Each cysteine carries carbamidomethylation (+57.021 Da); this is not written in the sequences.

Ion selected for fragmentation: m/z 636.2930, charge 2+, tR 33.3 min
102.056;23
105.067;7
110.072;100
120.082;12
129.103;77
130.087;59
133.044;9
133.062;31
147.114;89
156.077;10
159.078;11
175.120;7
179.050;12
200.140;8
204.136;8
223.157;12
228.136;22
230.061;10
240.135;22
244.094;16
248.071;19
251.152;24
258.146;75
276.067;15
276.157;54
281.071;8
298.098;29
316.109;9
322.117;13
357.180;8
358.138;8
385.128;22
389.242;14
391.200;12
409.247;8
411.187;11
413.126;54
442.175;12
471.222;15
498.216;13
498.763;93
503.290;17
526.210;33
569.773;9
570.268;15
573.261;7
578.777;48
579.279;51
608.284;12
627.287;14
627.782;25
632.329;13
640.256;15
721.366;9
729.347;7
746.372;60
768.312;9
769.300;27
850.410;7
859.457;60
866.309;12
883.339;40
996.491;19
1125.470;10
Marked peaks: y1 = 147.114; y2 = 276.157; y3 = 389.242; y4 = 503.290; y5 = 632.329; y6 = 746.372; y7 = 859.457; y8^2+ = 498.763; y9^2+ = 578.777; b2 = 276.067; b3 = 413.126; b4 = 526.210; b5 = 640.256; b6 = 769.300; b7 = 883.339; b7^2+ = 442.175; b9 = 1125.470; y1-18 = 129.103; y1-17 = 130.087; y2-18 = 258.146; y6-17 = 729.347; y9-18^2+ = 569.773; y9-17^2+ = 570.268; b7-17 = 866.309; a2 = 248.071; a3 = 385.128; a4 = 498.216; precursor-18^2+ = 627.287; precursor-17^2+ = 627.782; internal LN-28 = 200.140; internal HL-28 = 223.157; internal LN = 228.136; internal NE = 244.094; internal HL = 251.152; internal CH = 298.098; internal LNE = 357.180; internal NEN = 358.138; internal CHL = 411.187; internal LNEN = 471.222; imm. E = 102.056; imm. H = 110.072; imm. C(cam) = 133.044; y9^2+ isotope = 579.279
Ranked matches: {"N(+0.98)CHLNENIEK": "confident"}
PTMs: deamidation on N1 | Chemical formula: C51H82N16O20S | Theoretical neutral mass: 1270.5612 Da | Share of listed intensity explained: 85% | Bonds covered: 9 of 9 | Order taken from the database: none

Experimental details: Species sampled: Homo sapiens. The sample: method: Q Exactive, LC-MS/MS. Proteins were digested with trypsin. MS/MS fragmentation: HCD.